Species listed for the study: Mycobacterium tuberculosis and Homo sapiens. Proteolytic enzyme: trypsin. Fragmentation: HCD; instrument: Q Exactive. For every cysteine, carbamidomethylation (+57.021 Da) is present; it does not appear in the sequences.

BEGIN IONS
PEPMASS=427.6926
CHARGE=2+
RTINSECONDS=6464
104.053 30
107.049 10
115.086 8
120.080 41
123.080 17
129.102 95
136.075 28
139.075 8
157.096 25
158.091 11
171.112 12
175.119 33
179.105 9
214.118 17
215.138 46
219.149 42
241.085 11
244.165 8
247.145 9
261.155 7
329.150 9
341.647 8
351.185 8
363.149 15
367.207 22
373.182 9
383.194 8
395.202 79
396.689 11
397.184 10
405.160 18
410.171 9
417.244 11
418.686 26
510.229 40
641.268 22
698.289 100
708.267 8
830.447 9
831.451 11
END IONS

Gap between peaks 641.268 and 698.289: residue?
The difference is 57.021, which corresponds to glycine (G), residue mass 57.021.

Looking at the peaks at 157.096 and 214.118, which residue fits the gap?
The gap equals 57.022 and corresponds to glycine (G), which has a residue mass of 57.021.

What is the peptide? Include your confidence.
[Carbamyl]-LGMDGYR, probability 0.85

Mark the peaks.
* 104.05 = imm(M)
* 129.10 = a_1
* 136.08 = imm(Y)
* 157.10 = b_1
* 158.09 = y_1-NH3
* 175.12 = y_1
* 214.12 = b_2
* 395.20 = y_3
* 418.69 = precursor-H2O^2
* 510.23 = y_4
* 641.27 = y_5
* 698.29 = y_6

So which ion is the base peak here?
For m/z 698.289, the assignment is y_6: the last 6 residues (GMDGYR), charge 1+.